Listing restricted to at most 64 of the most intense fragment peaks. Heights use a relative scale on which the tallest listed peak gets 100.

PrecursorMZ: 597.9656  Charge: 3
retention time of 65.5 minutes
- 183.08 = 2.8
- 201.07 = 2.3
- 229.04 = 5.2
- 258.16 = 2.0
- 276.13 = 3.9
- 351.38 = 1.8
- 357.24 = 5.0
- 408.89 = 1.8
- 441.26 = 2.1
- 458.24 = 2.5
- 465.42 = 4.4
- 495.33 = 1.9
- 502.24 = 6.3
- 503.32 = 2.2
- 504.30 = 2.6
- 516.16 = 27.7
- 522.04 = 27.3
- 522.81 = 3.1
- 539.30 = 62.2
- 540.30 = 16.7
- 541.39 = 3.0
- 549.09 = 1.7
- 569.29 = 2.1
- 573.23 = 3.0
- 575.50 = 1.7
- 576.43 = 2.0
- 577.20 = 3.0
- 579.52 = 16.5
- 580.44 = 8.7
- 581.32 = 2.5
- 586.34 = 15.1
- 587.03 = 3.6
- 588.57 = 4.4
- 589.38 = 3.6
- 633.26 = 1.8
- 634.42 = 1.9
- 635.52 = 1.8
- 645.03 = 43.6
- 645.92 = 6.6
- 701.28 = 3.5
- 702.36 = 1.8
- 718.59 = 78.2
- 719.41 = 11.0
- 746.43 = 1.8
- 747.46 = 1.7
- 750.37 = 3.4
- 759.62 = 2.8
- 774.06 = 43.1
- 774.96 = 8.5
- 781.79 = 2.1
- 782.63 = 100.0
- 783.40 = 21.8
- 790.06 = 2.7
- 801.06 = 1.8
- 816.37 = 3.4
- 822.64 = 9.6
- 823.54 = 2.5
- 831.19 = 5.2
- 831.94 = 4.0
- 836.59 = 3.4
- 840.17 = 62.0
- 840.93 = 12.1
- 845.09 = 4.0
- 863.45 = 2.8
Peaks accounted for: a2+ = 201.07, b2+ = 229.04, y2+ = 276.13, b3+ = 357.24, y8++ = 465.42, y4+ = 502.24, y4+ M+1 = 503.32, b4+ = 504.30, y13-H2O+++ = 516.16, y9++ or y13+++ = 522.04, y5+ = 573.23, y10++ = 579.52, y11++ = 645.03, y6+ = 701.28, y6+ M+1 = 702.36, y12++ = 718.59, b6+ = 750.37, y13++ = 782.63, y7+ = 816.37, y14++ = 840.17, b7+ = 863.45
Proposed peptide: LDQFMDLIDKAPEEK - high, 99%
Chemical formula: C79H126N18O27S | Precursor neutral mass: 1790.875 Da | Residues the ladder does not order: P12-E13, E14-K15

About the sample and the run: The protein sample was treated with trypsin for digestion. Recorded with CID fragmentation (instrument: LTQ Orbitrap Velos). Low-resolution MS/MS; allow 0.5 m/z on fragment masses.